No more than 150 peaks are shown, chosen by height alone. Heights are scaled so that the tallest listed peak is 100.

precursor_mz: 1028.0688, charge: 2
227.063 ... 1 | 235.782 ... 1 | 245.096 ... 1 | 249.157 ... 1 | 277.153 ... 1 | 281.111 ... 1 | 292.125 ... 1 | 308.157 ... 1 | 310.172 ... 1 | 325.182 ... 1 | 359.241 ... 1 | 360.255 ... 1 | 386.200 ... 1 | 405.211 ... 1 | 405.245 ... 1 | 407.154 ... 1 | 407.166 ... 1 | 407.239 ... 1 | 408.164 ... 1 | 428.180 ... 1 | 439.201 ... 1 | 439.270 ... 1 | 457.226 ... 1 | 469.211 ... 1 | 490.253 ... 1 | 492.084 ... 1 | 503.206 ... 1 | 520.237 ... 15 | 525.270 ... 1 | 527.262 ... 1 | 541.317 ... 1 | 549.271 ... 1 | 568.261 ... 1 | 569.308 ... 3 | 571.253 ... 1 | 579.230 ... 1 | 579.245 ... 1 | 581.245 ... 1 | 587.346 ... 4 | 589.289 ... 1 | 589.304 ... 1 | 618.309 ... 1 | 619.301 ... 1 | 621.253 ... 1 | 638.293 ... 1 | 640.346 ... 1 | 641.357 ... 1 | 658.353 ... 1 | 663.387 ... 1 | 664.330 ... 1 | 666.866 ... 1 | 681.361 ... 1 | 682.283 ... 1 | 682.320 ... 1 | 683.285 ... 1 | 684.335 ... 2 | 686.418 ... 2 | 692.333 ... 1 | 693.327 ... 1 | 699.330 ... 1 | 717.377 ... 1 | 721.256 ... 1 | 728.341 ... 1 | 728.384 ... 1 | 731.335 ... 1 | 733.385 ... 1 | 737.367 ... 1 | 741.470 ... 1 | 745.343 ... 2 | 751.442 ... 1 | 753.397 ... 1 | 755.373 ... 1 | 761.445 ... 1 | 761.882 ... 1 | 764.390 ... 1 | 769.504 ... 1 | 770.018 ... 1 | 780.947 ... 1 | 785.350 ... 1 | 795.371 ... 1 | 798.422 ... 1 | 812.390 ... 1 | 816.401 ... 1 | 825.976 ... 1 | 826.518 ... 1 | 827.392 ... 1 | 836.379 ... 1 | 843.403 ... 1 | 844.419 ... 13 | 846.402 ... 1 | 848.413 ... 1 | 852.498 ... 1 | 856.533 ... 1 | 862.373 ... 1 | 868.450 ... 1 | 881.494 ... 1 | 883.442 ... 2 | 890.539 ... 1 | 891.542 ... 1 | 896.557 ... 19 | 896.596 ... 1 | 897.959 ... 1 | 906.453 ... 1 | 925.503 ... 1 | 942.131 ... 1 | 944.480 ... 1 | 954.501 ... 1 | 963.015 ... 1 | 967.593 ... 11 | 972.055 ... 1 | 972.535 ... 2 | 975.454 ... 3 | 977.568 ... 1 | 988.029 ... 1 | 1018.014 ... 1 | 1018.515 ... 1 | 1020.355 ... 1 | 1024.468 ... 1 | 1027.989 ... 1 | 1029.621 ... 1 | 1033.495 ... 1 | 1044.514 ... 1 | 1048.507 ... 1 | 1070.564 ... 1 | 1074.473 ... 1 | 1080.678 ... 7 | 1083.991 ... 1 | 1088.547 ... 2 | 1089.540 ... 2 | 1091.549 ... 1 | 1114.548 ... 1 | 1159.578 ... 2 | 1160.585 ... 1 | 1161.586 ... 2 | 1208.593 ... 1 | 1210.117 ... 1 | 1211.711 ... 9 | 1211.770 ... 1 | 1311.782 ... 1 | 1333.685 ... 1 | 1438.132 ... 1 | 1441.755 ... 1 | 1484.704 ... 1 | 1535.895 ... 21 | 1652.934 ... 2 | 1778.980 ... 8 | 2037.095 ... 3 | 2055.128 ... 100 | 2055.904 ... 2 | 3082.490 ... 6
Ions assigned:
* 359.24 = y3
* 587.35 = y5
* 686.42 = y6
* 896.56 = y8
* 967.59 = y9
* 1080.68 = y10
* 1211.71 = y11
* 1535.90 = y14
* 825.98 = y15(2+)
* 1778.98 = y16
* 277.15 = b2
* 405.21 = b3
* 520.24 = b4
* 745.34 = b6
* 844.42 = b7
* 975.45 = b8
* 1088.55 = b9
* 1159.58 = b10
* 881.49 = y16-NH3(2+)
* 963.02 = y17-NH3(2+)
* 503.21 = b4-NH3
* 827.39 = b7-NH3
* 249.16 = a2
* 2055.13 = p
* 407.15 = int. YQD
* 569.31 = int. PQVML
* 640.35 = int. PQVMLA
* 1160.59 = b10+i
Peptide: IYQDPQVMLAPLVDIALR [confident]
Modifications: none
Formula: C94H155N23O26S
Precursor error: -0.2 ppm
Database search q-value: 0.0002
Neutral mass: 2054.123 Da

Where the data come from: Proteolytic enzyme: trypsin. Acquisition was done on timsTOF Pro.